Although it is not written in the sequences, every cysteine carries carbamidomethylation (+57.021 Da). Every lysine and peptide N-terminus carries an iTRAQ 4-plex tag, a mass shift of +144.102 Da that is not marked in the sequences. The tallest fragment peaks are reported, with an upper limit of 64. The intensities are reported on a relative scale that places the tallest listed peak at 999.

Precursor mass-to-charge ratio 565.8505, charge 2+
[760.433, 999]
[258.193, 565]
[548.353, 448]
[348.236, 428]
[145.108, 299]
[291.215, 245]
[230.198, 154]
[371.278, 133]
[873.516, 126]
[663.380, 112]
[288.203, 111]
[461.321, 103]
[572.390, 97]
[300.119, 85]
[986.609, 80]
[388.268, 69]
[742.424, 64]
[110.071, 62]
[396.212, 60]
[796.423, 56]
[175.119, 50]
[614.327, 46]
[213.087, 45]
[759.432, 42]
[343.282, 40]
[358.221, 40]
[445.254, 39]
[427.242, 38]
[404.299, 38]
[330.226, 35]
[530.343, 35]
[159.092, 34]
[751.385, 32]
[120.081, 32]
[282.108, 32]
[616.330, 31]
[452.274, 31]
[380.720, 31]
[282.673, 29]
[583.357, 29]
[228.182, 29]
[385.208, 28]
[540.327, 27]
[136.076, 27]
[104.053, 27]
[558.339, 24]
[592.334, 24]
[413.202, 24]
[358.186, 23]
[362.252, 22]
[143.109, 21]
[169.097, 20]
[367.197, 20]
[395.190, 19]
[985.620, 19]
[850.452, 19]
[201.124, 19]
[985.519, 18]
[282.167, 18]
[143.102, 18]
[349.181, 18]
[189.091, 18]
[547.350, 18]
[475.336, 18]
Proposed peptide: LIPDSIGK
Match probability: 90%
Close rivals: none
PTMs: only the fixed ones; Molecular formula: C46[13C]6H91N11[15N]2O14; Calculated monoisotopic mass: 1129.6950 Da; Measured neutral mass: 1129.686 Da; Order not fixed by the main ion series: none
Ion assignments: 145.108: tag ion, 201.124: int. SI, 213.087: int. PD, 230.198: a1, 258.193: b1, 282.108: int. PDS-H2O, 291.215: y1, 300.119: int. PDS, 330.226: y2-H2O, 343.282: a2, 348.236: y2, 371.278: b2, 380.720: y6(2+), 413.202: int. IPDS, 461.321: y3, 530.343: y4-H2O, 548.353: y4, 583.357: b4, 663.380: y5, 742.424: y6-H2O, 760.433: y6, 873.516: y7

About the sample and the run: The sample was taken from Mus musculus. Sample conditions: material: sperm; itraq mix: Cmtm4 knockout and wild type. Proteolysis was carried out with trypsin. The spectra were recorded on Q Exactive.